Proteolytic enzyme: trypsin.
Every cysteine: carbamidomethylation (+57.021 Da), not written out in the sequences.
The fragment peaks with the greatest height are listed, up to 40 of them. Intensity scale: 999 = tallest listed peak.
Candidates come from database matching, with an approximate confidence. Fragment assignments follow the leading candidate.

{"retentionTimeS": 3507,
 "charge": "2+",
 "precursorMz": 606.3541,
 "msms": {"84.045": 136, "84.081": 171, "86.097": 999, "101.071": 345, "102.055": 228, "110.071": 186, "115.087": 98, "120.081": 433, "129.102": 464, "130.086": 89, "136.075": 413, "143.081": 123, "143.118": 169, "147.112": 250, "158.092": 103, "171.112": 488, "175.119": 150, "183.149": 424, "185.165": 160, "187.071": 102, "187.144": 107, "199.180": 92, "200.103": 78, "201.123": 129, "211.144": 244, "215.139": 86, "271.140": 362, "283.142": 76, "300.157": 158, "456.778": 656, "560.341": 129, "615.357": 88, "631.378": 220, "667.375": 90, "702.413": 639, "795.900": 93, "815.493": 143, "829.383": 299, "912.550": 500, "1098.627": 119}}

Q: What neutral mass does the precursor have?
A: It is 1210.694 Da, since (m/z − 1.00728) × 2 gives that value.

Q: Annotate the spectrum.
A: 84.05 immonium E-H2O; 84.08 immonium K-NH3; 86.10 immonium L/I; 101.07 immonium Q; 102.06 immonium E; 115.09 internal AA-CO; 129.10 y1-H2O; 130.09 y1-NH3; 143.08 internal AA; 143.12 a2; 147.11 y1; 171.11 b2; 183.15 internal PI-CO; 187.07 internal GE; 211.14 internal PI; 300.16 b3; 456.78 y9^2; 560.34 y5; 631.38 y6; 702.41 y7; 815.49 y8; 912.55 y9

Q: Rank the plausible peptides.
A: IGEPIAASQVVK (99%)

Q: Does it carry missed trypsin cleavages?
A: It has none.

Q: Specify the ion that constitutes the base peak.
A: m/z 86.097 is assigned as immonium L/I, that is, the immonium ion of leucine or isoleucine.